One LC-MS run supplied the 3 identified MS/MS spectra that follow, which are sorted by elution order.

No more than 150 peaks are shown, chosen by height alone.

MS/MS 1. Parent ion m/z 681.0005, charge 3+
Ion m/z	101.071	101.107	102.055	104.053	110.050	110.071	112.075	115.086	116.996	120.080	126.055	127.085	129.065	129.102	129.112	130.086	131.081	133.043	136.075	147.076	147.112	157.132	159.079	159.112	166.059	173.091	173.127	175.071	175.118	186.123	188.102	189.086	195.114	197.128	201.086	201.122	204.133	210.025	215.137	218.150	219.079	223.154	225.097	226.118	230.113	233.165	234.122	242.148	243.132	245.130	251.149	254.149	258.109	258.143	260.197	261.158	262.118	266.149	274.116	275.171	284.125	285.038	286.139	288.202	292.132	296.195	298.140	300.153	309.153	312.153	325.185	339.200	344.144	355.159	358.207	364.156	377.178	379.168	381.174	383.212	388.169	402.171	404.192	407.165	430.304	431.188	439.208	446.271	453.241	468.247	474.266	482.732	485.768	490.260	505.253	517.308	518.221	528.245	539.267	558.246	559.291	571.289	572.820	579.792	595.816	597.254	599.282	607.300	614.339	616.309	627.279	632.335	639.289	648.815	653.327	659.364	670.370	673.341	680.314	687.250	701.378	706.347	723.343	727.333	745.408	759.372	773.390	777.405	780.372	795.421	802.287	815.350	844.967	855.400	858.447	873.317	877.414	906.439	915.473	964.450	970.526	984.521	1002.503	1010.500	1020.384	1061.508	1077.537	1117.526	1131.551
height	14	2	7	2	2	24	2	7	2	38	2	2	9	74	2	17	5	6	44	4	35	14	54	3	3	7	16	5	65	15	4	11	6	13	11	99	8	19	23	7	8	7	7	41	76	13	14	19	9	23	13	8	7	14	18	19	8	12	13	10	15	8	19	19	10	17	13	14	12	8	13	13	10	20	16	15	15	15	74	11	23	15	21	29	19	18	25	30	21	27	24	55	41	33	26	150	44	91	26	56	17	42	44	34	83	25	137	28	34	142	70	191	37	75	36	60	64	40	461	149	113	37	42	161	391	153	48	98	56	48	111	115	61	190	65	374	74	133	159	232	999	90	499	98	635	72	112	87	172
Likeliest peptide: TDPPADFAQQPQLDAASIR
Match confidence: 0.99
Matched intensity: 23%
Labelled peaks: 101.07 immonium Q, 120.08 immonium F, 129.11 immonium R, 175.12 y1, 189.09 a2, 230.11 int. AAS, 258.11 int. DAA, 266.15 int. PPA, 284.13 int. PAD, 286.14 a3, 288.20 y2, 300.15 int. LDA, 339.20 int. PQL, 358.21 y3-NH3, 381.17 int. DPPA, 431.19 int. PADF, 446.27 y4, 485.77 y9²⁺, 517.31 y5, 528.25 int. PPADF, 597.25 b6, 599.28 int. PPADFA, 632.34 y6, 815.35 b8, 970.53 y9

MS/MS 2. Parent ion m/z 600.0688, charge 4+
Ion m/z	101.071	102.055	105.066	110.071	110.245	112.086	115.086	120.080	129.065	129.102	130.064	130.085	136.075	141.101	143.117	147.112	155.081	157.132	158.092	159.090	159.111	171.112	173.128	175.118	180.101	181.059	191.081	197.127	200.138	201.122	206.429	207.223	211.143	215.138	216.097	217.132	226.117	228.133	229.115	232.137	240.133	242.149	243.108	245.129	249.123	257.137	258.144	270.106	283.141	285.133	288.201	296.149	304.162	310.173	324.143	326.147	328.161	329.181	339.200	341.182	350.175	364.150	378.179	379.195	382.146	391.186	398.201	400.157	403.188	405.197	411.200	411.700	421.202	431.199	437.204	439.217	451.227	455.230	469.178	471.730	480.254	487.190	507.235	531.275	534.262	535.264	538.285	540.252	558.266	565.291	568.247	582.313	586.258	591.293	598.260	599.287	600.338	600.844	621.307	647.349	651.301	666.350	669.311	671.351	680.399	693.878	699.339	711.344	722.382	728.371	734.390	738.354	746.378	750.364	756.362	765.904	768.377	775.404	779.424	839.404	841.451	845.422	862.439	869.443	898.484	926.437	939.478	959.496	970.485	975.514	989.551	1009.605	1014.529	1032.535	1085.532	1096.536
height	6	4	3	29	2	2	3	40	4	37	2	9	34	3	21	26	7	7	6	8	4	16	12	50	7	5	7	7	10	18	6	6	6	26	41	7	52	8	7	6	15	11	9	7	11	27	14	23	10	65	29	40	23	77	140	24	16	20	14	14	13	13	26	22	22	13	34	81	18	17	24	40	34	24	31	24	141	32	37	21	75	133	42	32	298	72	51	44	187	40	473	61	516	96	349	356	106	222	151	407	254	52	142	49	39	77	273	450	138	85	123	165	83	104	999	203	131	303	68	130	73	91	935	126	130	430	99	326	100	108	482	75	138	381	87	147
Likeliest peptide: HWPFTVVSGPGDKPLIQVEYK
Match confidence: 0.99
Matched intensity: 17%
Labelled peaks: 101.07 immonium Q, 102.06 immonium E, 110.07 immonium H, 120.08 immonium F, 129.10 y1-H2O, 130.09 y1-NH3, 136.08 immonium Y, 147.11 y1, 159.09 immonium W, 296.15 a2, 310.17 y2, 324.14 b2, 326.15 b5-H2O²⁺, 403.19 b3-H2O, 421.20 b3, 439.22 y3, 538.29 y4, 651.30 b5-H2O, 666.35 y5, 669.31 b5, 693.88 y12²⁺, 722.38 y13²⁺, 750.36 b6-H2O, 765.90 y14²⁺, 768.38 b6, 779.42 y6, 989.55 y8

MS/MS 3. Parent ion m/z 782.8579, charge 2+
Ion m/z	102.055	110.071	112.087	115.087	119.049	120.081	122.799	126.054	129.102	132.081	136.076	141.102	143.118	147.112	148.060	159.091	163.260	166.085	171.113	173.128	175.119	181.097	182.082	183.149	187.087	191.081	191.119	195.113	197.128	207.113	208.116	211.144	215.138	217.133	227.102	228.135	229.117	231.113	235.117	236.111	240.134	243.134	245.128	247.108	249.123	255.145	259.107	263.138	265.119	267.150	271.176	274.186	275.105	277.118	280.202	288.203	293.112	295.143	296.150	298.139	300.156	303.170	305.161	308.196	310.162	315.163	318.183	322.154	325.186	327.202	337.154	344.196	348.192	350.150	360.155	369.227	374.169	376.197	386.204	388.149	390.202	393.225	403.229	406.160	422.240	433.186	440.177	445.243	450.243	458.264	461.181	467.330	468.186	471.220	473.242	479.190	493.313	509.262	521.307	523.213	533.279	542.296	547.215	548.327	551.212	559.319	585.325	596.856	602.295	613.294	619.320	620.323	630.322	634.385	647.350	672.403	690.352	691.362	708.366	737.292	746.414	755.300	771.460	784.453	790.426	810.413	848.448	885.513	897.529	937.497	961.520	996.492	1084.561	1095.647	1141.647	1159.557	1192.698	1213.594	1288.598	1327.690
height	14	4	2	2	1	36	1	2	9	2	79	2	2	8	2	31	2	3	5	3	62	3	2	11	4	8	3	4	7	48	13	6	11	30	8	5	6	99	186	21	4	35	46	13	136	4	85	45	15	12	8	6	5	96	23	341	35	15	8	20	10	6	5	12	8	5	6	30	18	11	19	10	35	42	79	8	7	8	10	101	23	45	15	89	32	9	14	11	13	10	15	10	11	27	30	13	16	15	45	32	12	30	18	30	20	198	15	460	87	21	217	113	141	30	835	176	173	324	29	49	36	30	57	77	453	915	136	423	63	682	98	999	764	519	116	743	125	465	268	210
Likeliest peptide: EFEYWYPFDLR
Match confidence: 0.99
Matched intensity: 43%
Labelled peaks: 102.06 a1, 112.09 immonium R-NH3, 120.08 immonium F, 136.08 immonium Y, 159.09 immonium W, 175.12 y1, 217.13 int. PF-CO, 229.12 int. DL, 245.13 int. PF, 249.12 a2, 259.11 b2-H2O, 265.12 int. EY-CO, 271.18 y2-NH3, 275.11 int. EY-H2O, 277.12 b2, 288.20 y2, 293.11 int. EY, 322.15 int. YW-CO, 350.15 int. YW, 360.16 int. PFD, 386.20 y3-NH3, 388.15 b3-H2O, 403.23 y3, 406.16 b3, 461.18 int. EYW-H2O, 473.24 int. PFDL, 479.19 int. EYW, 551.21 b4-H2O, 630.32 y5-NH3, 647.35 y5, 737.29 b5-H2O, 755.30 b5, 810.41 y6, 996.49 y7, 1159.56 y8, 1288.60 y9

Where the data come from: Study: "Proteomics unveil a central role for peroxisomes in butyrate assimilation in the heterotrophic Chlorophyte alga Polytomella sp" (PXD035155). The analysed material came from Polytomella sp. SAG 198.80. The study asks which metabolic pathways let the non-photosynthetic green alga Polytomella sp. assimilate butyrate, a volatile fatty acid found in dark fermentation effluents. Cells were grown on acetate or butyrate at 1 gC/L, sampled in exponential phase and compared by label-free quantitative proteomics, with three biological replicates per carbon source. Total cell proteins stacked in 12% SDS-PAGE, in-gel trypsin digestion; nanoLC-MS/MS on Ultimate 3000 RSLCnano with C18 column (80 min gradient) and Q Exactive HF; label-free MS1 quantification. Conditions of this sample: strain: SAG 198.80; material: cells; medium: HAP medium with acetate (1 gC/L); time: exponential growth phase. Proteolysis: trypsin. Measured on Q Exactive HF.